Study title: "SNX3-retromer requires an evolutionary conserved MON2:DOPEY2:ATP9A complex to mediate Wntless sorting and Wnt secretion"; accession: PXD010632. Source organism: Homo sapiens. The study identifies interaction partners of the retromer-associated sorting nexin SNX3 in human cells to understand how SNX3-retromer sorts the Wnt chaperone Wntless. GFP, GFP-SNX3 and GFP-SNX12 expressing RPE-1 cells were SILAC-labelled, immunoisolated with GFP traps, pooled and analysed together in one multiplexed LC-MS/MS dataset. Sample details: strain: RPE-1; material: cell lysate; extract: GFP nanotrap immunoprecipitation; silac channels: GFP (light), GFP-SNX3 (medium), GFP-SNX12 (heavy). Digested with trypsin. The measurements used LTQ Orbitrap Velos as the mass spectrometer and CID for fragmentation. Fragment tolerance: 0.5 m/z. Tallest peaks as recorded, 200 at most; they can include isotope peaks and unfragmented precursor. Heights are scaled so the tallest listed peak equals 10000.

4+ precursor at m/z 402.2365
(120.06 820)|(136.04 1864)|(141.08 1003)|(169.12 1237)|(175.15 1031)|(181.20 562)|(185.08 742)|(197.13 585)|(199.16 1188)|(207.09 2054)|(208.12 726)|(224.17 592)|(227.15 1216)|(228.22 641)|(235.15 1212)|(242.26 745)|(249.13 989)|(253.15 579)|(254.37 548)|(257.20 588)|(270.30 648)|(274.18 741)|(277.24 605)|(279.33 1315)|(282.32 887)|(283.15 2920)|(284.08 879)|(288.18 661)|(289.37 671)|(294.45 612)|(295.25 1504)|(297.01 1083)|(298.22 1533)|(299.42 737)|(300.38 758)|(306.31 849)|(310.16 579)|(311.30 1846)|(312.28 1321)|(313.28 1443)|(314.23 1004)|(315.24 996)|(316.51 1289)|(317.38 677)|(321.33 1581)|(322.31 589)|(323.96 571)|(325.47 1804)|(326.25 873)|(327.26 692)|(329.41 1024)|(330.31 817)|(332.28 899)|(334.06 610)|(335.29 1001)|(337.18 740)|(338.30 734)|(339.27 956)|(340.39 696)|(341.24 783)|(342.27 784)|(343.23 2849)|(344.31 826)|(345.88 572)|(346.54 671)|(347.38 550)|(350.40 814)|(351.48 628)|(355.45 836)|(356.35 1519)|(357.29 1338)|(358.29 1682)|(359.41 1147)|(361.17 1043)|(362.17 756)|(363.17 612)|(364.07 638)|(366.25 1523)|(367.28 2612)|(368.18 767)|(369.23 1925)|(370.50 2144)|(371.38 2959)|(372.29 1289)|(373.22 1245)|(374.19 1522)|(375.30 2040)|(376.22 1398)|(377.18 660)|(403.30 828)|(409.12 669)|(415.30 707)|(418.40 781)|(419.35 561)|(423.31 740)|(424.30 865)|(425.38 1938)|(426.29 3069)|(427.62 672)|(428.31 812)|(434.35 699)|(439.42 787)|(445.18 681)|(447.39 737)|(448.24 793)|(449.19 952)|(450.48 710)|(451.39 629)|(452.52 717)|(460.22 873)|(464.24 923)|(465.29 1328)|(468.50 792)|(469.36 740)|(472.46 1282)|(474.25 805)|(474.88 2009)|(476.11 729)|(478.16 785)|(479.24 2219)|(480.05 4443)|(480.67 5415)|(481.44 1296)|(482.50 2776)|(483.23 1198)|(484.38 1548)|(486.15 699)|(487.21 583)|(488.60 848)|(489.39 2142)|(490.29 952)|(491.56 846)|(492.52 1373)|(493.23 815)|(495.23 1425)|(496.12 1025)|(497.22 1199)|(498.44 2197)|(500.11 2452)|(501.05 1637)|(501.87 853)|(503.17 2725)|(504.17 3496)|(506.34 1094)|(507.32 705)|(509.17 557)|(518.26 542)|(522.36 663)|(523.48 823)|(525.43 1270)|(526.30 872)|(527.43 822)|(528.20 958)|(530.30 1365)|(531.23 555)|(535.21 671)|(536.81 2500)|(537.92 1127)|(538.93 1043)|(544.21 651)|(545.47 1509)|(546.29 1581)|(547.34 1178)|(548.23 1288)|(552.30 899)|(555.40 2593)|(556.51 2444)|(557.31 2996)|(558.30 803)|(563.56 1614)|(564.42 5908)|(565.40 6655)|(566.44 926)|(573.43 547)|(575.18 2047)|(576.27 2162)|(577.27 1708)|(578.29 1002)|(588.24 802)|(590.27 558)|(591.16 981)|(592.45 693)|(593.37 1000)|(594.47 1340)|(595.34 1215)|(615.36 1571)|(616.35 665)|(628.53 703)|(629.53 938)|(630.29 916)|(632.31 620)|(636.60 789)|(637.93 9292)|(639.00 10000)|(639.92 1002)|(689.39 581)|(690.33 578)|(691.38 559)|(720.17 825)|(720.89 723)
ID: PAYFQR[Label:13C(6)]PENALK[Label:2H(4)]R[Label:13C(6)]
Estimated probability: 0.99
Lower-ranked matches: none
Molecular formula: C60[13C]12H108[2H]4N22O19; Calculated monoisotopic mass: 1604.9128 Da; Precursor error: +2.6 ppm; Source protein: Eukaryotic translation initiation factor 3 subunit A (EIF3A, Q14152); Species: Homo sapiens
Fragment annotation:
- 181.20: y1
- 313.28: y2
- 426.29: y3
- 564.42: y9++
- 637.93: y10++
- 480.05: y11+++
- 169.12: b2
- 479.24: b4
- 120.06: imm(F)
- 136.04: imm(Y)